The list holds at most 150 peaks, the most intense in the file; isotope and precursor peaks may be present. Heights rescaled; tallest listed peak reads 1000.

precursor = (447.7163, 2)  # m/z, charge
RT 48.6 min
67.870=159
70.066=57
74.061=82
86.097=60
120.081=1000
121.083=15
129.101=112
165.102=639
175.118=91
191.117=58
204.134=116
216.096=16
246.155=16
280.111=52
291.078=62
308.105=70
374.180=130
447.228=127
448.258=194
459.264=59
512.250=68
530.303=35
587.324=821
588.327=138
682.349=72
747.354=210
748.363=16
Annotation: F immonium = 120.081, F immonium M+1 = 121.083, y1 = 175.118, y2 = 246.155, a2 = 280.111, b2 = 308.105, y7(2+) = 374.180, y4 = 459.264, y5 = 530.303, y6 = 587.324, y6 M+1 = 588.327, y7 = 747.354, y7 M+1 = 748.363
ID: FC[Carbamidomethyl]GANVAR
Posterior probability: 99%
Calculated mass: 893.4178 Da | Matched intensity: 59% | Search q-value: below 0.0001 | Observed mass: 893.418 Da

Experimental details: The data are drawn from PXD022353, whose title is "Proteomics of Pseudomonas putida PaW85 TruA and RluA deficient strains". Derived from Pseudomonas putida KT2440. Sample conditions: strain: PaW85 (KT2440 isogenic); material: whole cells; genotype: truA deletion; medium: M9 glucose + casamino acids; time: mid-log phase. Enzymatic digestion was performed using trypsin. Data acquired on LTQ Orbitrap XL.